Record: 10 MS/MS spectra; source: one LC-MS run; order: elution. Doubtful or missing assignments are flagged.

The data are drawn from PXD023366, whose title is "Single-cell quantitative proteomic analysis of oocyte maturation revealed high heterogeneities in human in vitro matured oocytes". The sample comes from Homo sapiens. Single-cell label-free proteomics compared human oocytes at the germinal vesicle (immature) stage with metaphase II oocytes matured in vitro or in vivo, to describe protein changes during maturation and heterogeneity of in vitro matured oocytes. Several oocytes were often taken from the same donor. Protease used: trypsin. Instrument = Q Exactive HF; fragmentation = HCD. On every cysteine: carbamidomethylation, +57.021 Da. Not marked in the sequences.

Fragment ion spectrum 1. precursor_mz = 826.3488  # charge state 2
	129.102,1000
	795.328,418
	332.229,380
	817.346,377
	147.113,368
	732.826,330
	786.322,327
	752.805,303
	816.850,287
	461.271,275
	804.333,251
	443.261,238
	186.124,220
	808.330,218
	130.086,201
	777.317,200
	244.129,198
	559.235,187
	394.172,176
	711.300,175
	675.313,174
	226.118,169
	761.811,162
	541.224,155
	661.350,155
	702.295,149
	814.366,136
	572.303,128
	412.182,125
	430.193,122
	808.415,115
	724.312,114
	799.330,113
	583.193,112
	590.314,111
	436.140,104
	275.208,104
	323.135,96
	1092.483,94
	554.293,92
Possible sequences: unknown
Neutral mass: 1650.683 Da

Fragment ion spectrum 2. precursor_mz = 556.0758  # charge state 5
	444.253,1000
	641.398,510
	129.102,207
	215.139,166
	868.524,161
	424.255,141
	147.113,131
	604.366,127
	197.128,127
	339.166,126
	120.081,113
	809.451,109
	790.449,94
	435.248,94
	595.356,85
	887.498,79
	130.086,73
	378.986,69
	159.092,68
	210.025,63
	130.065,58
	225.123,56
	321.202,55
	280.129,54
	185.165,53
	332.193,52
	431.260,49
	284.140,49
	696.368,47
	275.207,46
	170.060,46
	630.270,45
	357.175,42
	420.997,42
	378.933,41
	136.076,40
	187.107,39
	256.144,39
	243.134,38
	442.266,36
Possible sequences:
1. LVRPEVDVM(ox)CTAFHDNEET(-h2o)FLKK (10%)
2. LVRPEVDVM(ox)CT(-h2o)AFHDNEETFLKK (10%)
3. LVRPEVDVM(ox)CTAFHD(-h2o)NEETFLKK (5%)
4. LVRPEVDVM(ox)CTAFHDNE(-h2o)ETFLKK (5%)
Neutral mass: 2775.343 Da
Fragment ions (first sequence): 120.08 -> F immonium, 129.10 -> y1-H2O, 130.09 -> y1-NH3, 147.11 -> y1, 185.17 -> a2, 275.21 -> y2, 595.36 -> b5, 809.45 -> b7

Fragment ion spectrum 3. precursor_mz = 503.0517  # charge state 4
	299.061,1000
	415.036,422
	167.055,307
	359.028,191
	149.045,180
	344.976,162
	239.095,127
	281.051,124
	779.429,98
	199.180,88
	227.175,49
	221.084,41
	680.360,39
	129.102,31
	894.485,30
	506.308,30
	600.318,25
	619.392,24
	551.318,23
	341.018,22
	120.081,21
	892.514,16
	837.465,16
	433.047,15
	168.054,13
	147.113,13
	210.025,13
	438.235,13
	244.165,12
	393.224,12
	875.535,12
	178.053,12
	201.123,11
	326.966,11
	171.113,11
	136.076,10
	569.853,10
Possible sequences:
1. KMLPEASLLIAIKPVCPK via the M+1 peak (60%)
Neutral mass: 2008.178 Da (M+1 peak)
Fragment ions: 129.10 -> y1-H2O, 147.11 -> y1, 244.17 -> y2, 569.85 -> y10^2+, 600.32 -> y5

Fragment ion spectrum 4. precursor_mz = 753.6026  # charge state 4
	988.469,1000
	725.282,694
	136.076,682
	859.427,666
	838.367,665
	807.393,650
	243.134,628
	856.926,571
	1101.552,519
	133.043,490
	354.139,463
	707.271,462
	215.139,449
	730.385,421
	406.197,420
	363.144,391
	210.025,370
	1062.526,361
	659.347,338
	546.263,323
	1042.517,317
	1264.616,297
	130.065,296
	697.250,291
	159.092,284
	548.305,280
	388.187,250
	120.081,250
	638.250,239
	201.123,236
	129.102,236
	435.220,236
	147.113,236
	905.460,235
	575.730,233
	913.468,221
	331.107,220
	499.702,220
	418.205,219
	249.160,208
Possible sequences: unidentified
Neutral mass: 3010.381 Da

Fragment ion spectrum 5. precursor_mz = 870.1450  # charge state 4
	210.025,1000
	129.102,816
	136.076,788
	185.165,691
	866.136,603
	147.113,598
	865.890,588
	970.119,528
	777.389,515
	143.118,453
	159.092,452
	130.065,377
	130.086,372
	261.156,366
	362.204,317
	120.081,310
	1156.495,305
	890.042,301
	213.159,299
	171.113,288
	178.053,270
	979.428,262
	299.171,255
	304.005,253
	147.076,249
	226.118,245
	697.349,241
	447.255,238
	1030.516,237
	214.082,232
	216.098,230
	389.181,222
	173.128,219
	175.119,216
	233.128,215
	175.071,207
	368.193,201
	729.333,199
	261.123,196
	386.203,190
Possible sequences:
1. GLQSIFQEQGMAESVHTWQDHGYLATYTNK with a potassium ion in place of a proton (+37.956 Da) (unlocalised) (40%)
Neutral mass: 3476.551 Da
Fragment ions: 120.08 -> F immonium, 129.10 -> y1-H2O, 130.09 -> y1-NH3, 136.08 -> Y immonium, 143.12 -> a2, 147.11 -> y1, 159.09 -> W immonium, 171.11 -> b2, 216.10 -> int(QS), 261.16 -> y2, 299.17 -> b3, 362.20 -> y3, 368.19 -> b4-H2O, 386.20 -> b4, 697.35 -> y6, 865.89 -> precursor-NH3^4+, 866.14 -> precursor-NH3^4+ isotope, 890.04 -> b23^3+, 1030.52 -> y9

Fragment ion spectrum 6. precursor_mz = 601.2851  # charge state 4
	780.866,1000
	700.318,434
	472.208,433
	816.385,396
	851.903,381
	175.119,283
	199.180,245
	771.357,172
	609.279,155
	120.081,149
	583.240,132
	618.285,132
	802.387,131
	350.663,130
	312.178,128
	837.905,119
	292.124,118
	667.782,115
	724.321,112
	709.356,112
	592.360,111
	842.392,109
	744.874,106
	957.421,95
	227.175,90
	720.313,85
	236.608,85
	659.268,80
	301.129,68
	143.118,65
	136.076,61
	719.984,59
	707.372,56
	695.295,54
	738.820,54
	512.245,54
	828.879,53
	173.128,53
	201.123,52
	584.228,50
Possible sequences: no reliable match
Neutral mass: 2401.111 Da

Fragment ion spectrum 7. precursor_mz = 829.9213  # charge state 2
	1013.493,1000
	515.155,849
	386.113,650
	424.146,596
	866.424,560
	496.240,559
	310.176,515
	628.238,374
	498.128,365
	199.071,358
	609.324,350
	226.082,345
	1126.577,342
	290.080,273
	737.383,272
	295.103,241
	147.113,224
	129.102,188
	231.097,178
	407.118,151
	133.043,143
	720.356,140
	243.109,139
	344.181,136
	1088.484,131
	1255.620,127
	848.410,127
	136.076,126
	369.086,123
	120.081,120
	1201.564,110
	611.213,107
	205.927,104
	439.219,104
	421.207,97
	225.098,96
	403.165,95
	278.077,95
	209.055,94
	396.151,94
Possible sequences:
1. TELLLADYLGYCAR via the M+1 peak (55%)
Neutral mass: 1657.828 Da (M+1 peak)
Fragment ions: 133.04 -> C(cam) immonium, 136.08 -> Y immonium, 231.10 -> b2, 344.18 -> b3, 1088.48 -> y9, 1201.56 -> y10

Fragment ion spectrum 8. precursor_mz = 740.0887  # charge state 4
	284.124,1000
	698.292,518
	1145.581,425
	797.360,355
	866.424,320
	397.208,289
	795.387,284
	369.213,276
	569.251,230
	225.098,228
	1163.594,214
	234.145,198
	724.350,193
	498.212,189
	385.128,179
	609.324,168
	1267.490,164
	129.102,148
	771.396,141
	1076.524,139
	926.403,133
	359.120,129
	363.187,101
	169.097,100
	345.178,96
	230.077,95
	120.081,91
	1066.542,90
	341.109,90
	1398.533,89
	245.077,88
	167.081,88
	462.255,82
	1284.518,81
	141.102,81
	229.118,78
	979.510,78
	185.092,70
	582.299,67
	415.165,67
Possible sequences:
1. SHCIAEVEN(-nh3)DEMPADLPSLAADFVESK (70%)
Neutral mass: 2956.326 Da
Fragment ions: 120.08 -> F immonium, 129.10 -> y1-H2O, 141.10 -> int(PA-CO), 167.08 -> int(PS-H2O), 169.10 -> int(PA), 185.09 -> int(PS), 225.10 -> b2, 229.12 -> int(EV), 234.15 -> y2, 245.08 -> int(DE), 284.12 -> int(PAD), 345.18 -> y3-H2O, 363.19 -> y3, 369.21 -> int(PSLA), 385.13 -> b3, 397.21 -> int(PADL), 415.17 -> int(MPAD), 462.26 -> y4, 498.21 -> b4, 569.25 -> b5, 582.30 -> y11^2+, 609.32 -> y5, 698.29 -> b6, 724.35 -> y6, 771.40 -> y15-H2O^2+, 795.39 -> y7, 797.36 -> b7, 866.42 -> y8, 926.40 -> b8, 979.51 -> y9, 1066.54 -> y10, 1145.58 -> y11-H2O, 1163.59 -> y11, 1267.49 -> b11, 1398.53 -> b12

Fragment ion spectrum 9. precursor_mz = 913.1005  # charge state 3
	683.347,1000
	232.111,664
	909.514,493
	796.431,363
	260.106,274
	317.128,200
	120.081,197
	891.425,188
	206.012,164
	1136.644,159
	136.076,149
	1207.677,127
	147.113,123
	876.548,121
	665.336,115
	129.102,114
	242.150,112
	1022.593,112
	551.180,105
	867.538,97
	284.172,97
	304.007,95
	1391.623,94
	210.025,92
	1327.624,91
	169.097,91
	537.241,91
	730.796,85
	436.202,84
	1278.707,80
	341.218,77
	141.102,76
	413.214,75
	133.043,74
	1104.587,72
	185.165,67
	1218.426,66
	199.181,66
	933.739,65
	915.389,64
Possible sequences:
1. CVGFTEADVSVLQAANILLPSNTHK + an iron(III) ion in place of three protons (+52.911 Da) (site open) (90%)
Neutral mass: 2736.280 Da
Fragment ions: 120.08 -> F immonium, 129.10 -> y1-H2O, 133.04 -> a1, 147.11 -> y1, 232.11 -> a2, 242.15 -> int(LQ), 260.11 -> b2, 284.17 -> y2, 317.13 -> b3, 341.22 -> int(VLQ), 537.24 -> int(PSNTH), 665.34 -> y6-H2O, 683.35 -> y6, 796.43 -> y7, 909.51 -> y8, 1022.59 -> y9, 1136.64 -> y10, 1207.68 -> y11, 1218.43 -> b11, 1278.71 -> y12

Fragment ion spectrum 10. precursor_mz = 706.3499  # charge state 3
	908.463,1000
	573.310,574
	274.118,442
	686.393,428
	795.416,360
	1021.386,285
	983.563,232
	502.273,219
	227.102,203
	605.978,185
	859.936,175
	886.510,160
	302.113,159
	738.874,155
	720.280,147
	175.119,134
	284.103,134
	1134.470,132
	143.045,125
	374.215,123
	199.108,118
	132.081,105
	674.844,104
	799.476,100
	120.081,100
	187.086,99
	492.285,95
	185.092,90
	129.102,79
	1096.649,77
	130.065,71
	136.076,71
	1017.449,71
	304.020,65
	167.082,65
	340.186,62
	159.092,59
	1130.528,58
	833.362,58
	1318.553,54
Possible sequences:
1. DWPELQDDIPSILAQAQR with a sodium ion in place of a proton (+21.982 Da); the site is not settled (90%)
Neutral mass: 2116.028 Da
Fragment ions: 159.09 -> W immonium, 167.08 -> int(PS-H2O), 175.12 -> y1, 185.09 -> int(PS), 199.11 -> int(PE-CO), 227.10 -> int(PE), 274.12 -> a2, 284.10 -> b2-H2O, 302.11 -> b2, 340.19 -> int(PEL), 374.22 -> y3, 492.29 -> y9^2+, 502.27 -> y4, 573.31 -> y5, 605.98 -> y16^3+, 674.84 -> y12^2+, 686.39 -> y6, 720.28 -> int(PELQD(na)D), 738.87 -> y13^2+, 795.42 -> y14^2+, 799.48 -> y7, 859.94 -> y15^2+, 886.51 -> y8, 908.46 -> y16^2+, 983.56 -> y9, 1021.39 -> b8, 1096.65 -> y10, 1134.47 -> b9, 1318.55 -> b11